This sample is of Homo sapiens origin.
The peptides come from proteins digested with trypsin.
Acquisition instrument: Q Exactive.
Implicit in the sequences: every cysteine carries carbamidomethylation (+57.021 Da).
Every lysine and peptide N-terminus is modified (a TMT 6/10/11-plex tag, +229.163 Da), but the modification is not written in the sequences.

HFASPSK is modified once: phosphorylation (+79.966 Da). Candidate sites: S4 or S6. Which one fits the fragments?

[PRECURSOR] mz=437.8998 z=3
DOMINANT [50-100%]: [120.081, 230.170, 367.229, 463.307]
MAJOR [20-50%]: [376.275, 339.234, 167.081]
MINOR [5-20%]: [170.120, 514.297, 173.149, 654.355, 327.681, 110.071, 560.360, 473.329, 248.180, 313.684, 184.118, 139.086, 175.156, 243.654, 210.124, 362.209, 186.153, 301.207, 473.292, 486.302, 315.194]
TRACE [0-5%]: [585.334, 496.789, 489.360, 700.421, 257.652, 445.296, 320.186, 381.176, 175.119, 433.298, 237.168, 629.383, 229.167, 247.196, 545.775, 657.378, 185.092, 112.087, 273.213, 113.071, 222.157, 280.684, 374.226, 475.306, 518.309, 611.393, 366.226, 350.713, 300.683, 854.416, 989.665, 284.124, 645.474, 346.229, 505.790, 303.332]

S4 is the modified position, so the peptide reads HFAS[+79.9663]PSK. The ions y3(2+) at 280.684, y2 at 463.307 and y3 at 560.360 fit S4 and not S6.

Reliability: very strong, 99%
Ions assigned:
* 120.081 = imm. F
* 230.170 = cleaved tag
* 367.229 = b1
* 463.307 = y2
* 376.275 = y1
* 339.234 = a1
* 167.081 = internal-PS-H2O
* 514.297 = b2
* 654.355 = b4-H3PO4
* 327.681 = b4-H3PO4(2+)
* 110.071 = imm. H
* 560.360 = y3
* 184.118 = b1(2+)
* 486.302 = a2
* 315.194 = y4-H3PO4(2+)
* 585.334 = b3
* 700.421 = y5-H3PO4
* 257.652 = b2(2+)
* 445.296 = y2-H2O
* 629.383 = y4-H3PO4
* 185.092 = internal-PS
* 280.684 = y3(2+)
* 350.713 = y5-H3PO4(2+)